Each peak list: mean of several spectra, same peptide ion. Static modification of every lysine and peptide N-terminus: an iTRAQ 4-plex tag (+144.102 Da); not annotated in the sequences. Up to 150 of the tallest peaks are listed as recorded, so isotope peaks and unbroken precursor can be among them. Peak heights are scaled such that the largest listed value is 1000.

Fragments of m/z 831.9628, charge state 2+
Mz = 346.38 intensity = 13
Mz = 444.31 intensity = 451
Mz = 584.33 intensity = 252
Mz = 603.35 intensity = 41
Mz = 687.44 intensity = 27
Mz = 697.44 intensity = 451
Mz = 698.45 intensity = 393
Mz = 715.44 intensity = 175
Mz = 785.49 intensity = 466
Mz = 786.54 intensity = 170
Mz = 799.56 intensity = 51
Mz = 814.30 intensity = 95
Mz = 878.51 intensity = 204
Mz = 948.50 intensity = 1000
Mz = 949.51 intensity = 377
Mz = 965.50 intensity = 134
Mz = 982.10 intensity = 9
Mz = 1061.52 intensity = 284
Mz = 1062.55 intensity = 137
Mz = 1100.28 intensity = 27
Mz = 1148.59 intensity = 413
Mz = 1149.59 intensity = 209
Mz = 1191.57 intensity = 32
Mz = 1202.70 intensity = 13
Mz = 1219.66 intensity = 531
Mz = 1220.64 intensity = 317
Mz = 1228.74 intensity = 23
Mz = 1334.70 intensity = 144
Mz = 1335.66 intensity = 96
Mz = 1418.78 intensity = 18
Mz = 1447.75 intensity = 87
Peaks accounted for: b3 = 444.31, b5-H2O or y5-NH3 = 584.33, a6 = 687.44, b6-H2O = 697.44, y6 = 698.45, b6 = 715.44, y7 = 785.49, y7 isotope = 786.54, b7 = 878.51, y8 = 948.50, y8 isotope = 949.51, b8 = 965.50, y9 = 1061.52, y10 = 1148.59, y10 isotope = 1149.59, b10 = 1191.57, y11-NH3 = 1202.70, y11 = 1219.66, y11 isotope = 1220.64, y12 = 1334.70, y12 isotope = 1335.66, y13 = 1447.75
Proposed peptide: AIDASIYSPELIAR [secure]
Mods: only the fixed ones
Elemental formula: C72[13C]3H123N18[15N]O23
Calculated monoisotopic mass: 1661.9110 Da
Matched intensity: 94%

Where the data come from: The sample material stems from Arabidopsis thaliana. How were the ions fragmented? By CID. Fragments were measured at unit resolution, so match them within 0.5 m/z.